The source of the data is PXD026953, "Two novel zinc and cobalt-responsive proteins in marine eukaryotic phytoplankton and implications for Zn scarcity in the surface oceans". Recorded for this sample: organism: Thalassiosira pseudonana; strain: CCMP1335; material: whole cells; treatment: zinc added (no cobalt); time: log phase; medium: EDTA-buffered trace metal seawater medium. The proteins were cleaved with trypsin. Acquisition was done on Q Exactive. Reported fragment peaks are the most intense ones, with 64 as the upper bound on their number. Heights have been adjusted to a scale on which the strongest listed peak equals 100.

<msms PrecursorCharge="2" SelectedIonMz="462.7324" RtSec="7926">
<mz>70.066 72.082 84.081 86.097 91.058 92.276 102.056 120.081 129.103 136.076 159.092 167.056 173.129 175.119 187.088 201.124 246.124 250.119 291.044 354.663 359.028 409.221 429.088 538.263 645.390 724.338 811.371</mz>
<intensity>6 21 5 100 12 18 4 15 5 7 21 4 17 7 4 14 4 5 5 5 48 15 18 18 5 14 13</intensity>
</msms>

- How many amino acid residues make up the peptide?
  7 residues.

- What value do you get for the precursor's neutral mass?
  The expression (m/z − 1.00728) × 2 evaluates to 923.450 Da.

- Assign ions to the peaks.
  - imm. L/I, 86.10
- imm. W, 159.09
- y4, 538.26
- a2, 173.13
- imm. F, 120.08
- y3, 409.22
- y5, 724.34
- b2, 201.12
- y6, 811.37
- y1, 175.12
- imm. E, 102.06

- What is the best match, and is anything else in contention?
  1) LSWESFR (confident)